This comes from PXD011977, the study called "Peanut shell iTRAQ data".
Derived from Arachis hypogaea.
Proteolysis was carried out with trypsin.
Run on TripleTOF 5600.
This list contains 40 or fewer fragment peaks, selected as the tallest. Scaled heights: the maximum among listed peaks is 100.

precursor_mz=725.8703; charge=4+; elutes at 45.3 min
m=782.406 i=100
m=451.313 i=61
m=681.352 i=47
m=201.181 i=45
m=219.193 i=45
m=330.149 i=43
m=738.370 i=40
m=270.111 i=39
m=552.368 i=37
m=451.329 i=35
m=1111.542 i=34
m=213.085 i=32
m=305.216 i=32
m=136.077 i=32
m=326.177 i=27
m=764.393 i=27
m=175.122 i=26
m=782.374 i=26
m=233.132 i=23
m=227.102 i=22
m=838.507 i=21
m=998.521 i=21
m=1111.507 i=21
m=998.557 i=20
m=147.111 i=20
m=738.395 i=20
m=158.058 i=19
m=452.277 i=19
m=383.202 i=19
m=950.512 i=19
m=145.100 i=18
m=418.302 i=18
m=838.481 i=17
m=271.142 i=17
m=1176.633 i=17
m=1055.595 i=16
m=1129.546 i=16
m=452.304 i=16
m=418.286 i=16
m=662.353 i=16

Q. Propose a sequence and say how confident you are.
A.
* [iTRAQ8plex]-FGGDTPYSLMFGPDIC[Carbamidomethyl]GTQTK[iTRAQ8plex] (prob. 0.99)

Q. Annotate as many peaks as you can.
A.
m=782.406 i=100 [b5]
m=451.313 i=61 [y1]
m=681.352 i=47 [b4]
m=201.181 i=45 [n/a]
m=219.193 i=45 [n/a]
m=330.149 i=43 [n/a]
m=738.370 i=40 [n/a]
m=270.111 i=39 [n/a]
m=552.368 i=37 [y2]
m=451.329 i=35 [n/a]
m=1111.542 i=34 [b8-18]
m=213.085 i=32 [n/a]
m=305.216 i=32 [n/a]
m=136.077 i=32 [imm. Y]
m=326.177 i=27 [n/a]
m=764.393 i=27 [y11^2]
m=175.122 i=26 [n/a]
m=782.374 i=26 [n/a]
m=233.132 i=23 [n/a]
m=227.102 i=22 [n/a]
m=838.507 i=21 [n/a]
m=998.521 i=21 [y6]
m=1111.507 i=21 [n/a]
m=998.557 i=20 [n/a]
m=147.111 i=20 [n/a]
m=738.395 i=20 [n/a]
m=158.058 i=19 [n/a]
m=452.277 i=19 [b1]
m=383.202 i=19 [n/a]
m=950.512 i=19 [n/a]
m=145.100 i=18 [n/a]
m=418.302 i=18 [n/a]
m=838.481 i=17 [y5]
m=271.142 i=17 [n/a]
m=1176.633 i=17 [n/a]
m=1055.595 i=16 [n/a]
m=1129.546 i=16 [b8]
m=452.304 i=16 [n/a]
m=418.286 i=16 [n/a]
m=662.353 i=16 [y9^2]